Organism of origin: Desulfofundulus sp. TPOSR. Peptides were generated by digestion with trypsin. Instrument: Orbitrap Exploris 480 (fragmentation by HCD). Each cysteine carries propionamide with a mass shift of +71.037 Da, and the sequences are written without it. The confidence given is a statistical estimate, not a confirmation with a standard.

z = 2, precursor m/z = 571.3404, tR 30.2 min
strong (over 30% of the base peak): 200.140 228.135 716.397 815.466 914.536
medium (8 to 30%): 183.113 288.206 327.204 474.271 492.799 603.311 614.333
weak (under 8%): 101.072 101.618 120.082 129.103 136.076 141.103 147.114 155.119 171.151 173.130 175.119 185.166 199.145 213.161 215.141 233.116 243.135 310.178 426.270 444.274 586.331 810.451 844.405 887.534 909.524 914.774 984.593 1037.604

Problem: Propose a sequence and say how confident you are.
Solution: NIVVLEGELR (90%)

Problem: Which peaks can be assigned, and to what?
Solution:
171.151: internal-VV-CO
175.119: y1+
185.166: internal-IV-CO
199.145: internal-VV
200.140: a2+
213.161: internal-IV
215.141: internal-LE-CO
228.135: b2+
243.135: internal-LE
288.206: y2+
310.178: b3-NH3+
327.204: b3+
426.270: b4+
474.271: y4+
603.311: y5+
716.397: y6+
815.466: y7+
914.536: y8+

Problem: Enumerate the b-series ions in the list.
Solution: b2, b3 and b4.

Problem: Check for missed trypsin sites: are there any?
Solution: No missed sites.

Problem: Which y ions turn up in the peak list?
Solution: y1, y2, y4, y5, y6, y7 and y8.

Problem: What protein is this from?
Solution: Carbamoyl phosphate synthase large chain (carB, A0A1M6J1Q2, Desulfofundulus thermosubterraneus), residues 464 to 473.